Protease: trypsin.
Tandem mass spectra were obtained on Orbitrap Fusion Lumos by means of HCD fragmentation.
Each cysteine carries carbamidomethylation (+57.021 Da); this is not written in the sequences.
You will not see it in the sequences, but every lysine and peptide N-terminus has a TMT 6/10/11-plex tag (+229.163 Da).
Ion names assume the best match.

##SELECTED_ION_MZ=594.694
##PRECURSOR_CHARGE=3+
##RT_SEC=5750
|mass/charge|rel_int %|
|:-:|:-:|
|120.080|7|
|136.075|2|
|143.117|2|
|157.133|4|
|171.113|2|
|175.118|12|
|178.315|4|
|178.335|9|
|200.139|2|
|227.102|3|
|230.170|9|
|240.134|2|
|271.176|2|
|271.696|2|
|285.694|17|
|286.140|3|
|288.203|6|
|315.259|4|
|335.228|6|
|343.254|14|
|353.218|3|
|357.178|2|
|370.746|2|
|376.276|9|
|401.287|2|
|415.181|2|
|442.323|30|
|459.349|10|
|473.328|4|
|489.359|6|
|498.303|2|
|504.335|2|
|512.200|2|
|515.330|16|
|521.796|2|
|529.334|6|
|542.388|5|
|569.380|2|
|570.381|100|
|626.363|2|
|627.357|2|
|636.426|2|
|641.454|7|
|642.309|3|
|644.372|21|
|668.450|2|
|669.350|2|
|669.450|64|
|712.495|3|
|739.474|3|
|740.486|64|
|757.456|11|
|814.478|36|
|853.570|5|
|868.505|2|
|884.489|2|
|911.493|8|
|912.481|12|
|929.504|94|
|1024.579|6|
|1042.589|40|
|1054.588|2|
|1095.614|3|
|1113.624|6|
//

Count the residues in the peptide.
14 residues in total.

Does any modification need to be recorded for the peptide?
Yes. On the peptide: deamidation on N7.

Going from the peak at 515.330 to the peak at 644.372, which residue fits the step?
Here the gap is 129.042, a match for glutamate (E) with its residue mass of 129.043.

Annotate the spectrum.
570.381: b3, 929.504: y8, 740.486: b5, 669.450: b4, 1042.589: y9, 814.478: y7, 442.323: b2, 644.372: y5, 515.330: y4, 343.254: b1, 175.118: y1, 912.481: y8-NH3, 757.456: y6, 230.170: cleaved tag, 911.493: y8-H2O, 641.454: a4, 1113.624: y10, 1024.579: y9-H2O, 288.203: y2, 853.570: b6, 542.388: a3, 315.259: a1, 712.495: a5, 1095.614: y10-H2O, 286.140: int(LN(+0.98)G), 401.287: y3, 626.363: y5-H2O, 271.176: y2-NH3, 521.796: y9++, 357.178: int(LEN), 143.117: int(VA-CO), 498.303: y4-NH3, 415.181: int(N(+0.98)GLE), 171.113: int(VA)

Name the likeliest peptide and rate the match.
IVQVALN(+0.98)GLENILR, high, 99%

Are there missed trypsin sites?
None present.

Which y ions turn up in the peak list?
y1, y2, y3, y4, y5, y6, y7, y8, y9 and y10.

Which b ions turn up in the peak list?
b1, b2, b3, b4, b5 and b6.